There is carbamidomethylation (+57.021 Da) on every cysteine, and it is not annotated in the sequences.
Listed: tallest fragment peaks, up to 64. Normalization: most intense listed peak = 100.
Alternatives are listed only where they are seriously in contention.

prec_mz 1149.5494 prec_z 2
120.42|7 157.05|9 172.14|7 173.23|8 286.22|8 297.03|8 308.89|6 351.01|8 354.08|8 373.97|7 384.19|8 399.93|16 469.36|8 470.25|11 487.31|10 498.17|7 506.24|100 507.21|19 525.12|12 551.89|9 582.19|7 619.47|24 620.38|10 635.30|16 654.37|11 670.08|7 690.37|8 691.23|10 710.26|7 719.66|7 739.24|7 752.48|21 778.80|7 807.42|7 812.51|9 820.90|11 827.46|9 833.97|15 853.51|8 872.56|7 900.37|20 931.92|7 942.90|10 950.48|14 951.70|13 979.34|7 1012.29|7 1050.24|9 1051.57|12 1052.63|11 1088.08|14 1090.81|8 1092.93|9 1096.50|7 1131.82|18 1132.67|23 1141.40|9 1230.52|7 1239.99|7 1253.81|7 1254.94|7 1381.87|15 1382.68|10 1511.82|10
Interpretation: NGIDSTTVEGASDTPYALPAYR (confidence 99%)
Calculated mass: 2297.0812 Da
Mass error: +1.3 ppm
Bonds covered: 12 of 21
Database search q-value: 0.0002
Order not shown by the fragments: I3-S5, T6-E9, G10-A11, P19-R22
What each peak is:
120.42|7(n/a) 157.05|9(y1-H2O) 172.14|7(b2) 173.23|8(n/a) 286.22|8(n/a) 297.03|8(n/a) 308.89|6(n/a) 351.01|8(n/a) 354.08|8(n/a) 373.97|7(n/a) 384.19|8(n/a) 399.93|16(n/a) 469.36|8(b5-H2O) 470.25|11(b5-NH3) 487.31|10(b5) 498.17|7(n/a) 506.24|100(y4) 507.21|19(y4 isotope) 525.12|12(n/a) 551.89|9(n/a) 582.19|7(n/a) 619.47|24(y5) 620.38|10(y5 isotope) 635.30|16(n/a) 654.37|11(n/a) 670.08|7(n/a) 690.37|8(y6) 691.23|10(n/a) 710.26|7(n/a) 719.66|7(n/a) 739.24|7(n/a) 752.48|21(n/a) 778.80|7(n/a) 807.42|7(n/a) 812.51|9(n/a) 820.90|11(n/a) 827.46|9(n/a) 833.97|15(n/a) 853.51|8(y7) 872.56|7(n/a) 900.37|20(b9-NH3) 931.92|7(n/a) 942.90|10(n/a) 950.48|14(y8) 951.70|13(n/a) 979.34|7(n/a) 1012.29|7(n/a) 1050.24|9(n/a) 1051.57|12(y9) 1052.63|11(n/a) 1088.08|14(n/a) 1090.81|8(n/a) 1092.93|9(y21++) 1096.50|7(n/a) 1131.82|18(n/a) 1132.67|23(b12) 1141.40|9(p-NH3++) 1230.52|7(b13-NH3) 1239.99|7(n/a) 1253.81|7(y11) 1254.94|7(n/a) 1381.87|15(y13) 1382.68|10(y13 isotope) 1511.82|10(n/a)

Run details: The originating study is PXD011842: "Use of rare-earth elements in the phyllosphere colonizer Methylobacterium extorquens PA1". The material is from Methylorubrum extorquens PA1. Sample details: strain: PA1; material: bacterial cells. enzyme=trypsin. Measured on Orbitrap Fusion (HCD). Fragment masses are of low resolution, good to about 0.5 m/z.